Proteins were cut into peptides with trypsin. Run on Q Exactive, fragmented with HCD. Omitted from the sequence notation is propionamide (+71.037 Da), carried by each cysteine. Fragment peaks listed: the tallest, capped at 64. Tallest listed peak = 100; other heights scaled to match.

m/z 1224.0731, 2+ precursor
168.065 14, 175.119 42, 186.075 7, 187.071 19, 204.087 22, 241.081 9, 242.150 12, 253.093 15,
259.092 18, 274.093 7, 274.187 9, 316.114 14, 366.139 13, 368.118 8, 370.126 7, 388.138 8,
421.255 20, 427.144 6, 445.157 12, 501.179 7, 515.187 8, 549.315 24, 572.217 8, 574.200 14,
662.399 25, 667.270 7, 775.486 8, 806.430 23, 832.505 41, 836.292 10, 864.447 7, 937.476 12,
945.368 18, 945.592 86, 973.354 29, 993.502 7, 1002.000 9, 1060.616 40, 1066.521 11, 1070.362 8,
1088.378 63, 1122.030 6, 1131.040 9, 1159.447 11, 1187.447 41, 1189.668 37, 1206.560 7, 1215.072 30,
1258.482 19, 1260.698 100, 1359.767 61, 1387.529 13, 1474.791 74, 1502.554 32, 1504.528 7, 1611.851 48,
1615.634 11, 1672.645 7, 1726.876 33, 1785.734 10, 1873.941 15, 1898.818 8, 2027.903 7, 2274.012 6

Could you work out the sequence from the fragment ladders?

Precursor m/z 1224.0731 at 2+ works out to 2446.132 Da neutral mass.

Here is the y series, read from the C-terminus and starting from water plus a proton (19.018):
y1 175.119: +156.101 = R
y2 274.187: +99.068 = V
y3 421.255: +147.068 = F
y4 549.315: +128.060 = Q
y5 662.399: +113.084 = L/I
y6 775.486: +113.087 = L/I
y7 832.505: +57.019 = G
y8 945.592: +113.087 = L/I
y9 1060.616: +115.024 = D
y10 1189.668: +129.052 = E
y11 1260.698: +71.030 = A
y12 1359.767: +99.069 = V
y13 1474.791: +115.024 = D
y14 1611.851: +137.060 = H
y15 1726.876: +115.025 = D
y16 1873.941: +147.065 = F
How far from the last y ion to MH+? 573.20 = a gap, not read here

b ladder, starting at 1.007 for a proton, read from the N-terminus:
b 187.071: +186.064 = a gap (could be W, or A + D, or E + G, in either order)
b 316.114: +129.043 = E
b 445.157: +129.043 = E
b 574.200: +129.043 = E
b 836.292: +262.092 = a gap (could be D + F, or M + M, in either order)
b 973.354: +137.062 = H
b 1088.378: +115.024 = D
b 1187.447: +99.069 = V
b 1258.482: +71.035 = A
b 1387.529: +129.047 = E
b 1502.554: +115.025 = D
b 1615.634: +113.080 = L/I
b 1672.645: +57.011 = G
b 1785.734: +113.089 = L/I
b 1898.818: +113.084 = L/I

The steps fix (186.064 Da)EEEFDHDVAEDLGLLQFVR, where a mass stands for residues that they leave open. Read L as L or I.

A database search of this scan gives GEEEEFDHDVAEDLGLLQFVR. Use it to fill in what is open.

GE weighs 186.064, for the gap of 186.064.
The whole peptide comes to 2446.129 Da, against 2446.132 measured.

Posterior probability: 99%
Fragment annotation:
y1	175.119
y2	274.187
y3	421.255
y4	549.315
y5	662.399
y6	775.486
y7	832.505
y8	945.592
y9	1060.616
y10	1189.668
y11	1260.698
y12	1359.767
y13	1474.791
y14	1611.851
y14 2+	806.430
y15	1726.876
y16	1873.941
y16 2+	937.476
y17 2+	1002.000
y18 2+	1066.521
y19 2+	1131.040
b2	187.071
b3	316.114
b4	445.157
b5	574.200
b7	836.292
b8	973.354
b9	1088.378
b10	1187.447
b11	1258.482
b12	1387.529
b13	1502.554
b14	1615.634
b15	1672.645
b16	1785.734
b17	1898.818
y19-H2O 2+	1122.030
b4-H2O	427.144
b9-H2O	1070.362
a10	1159.447
parent-H2O 2+	1215.072
internal-EE-H2O	241.081
internal-LQ	242.150
internal-DH	253.093
internal-EE	259.092
internal-DHD	368.118
internal-FDHD	515.187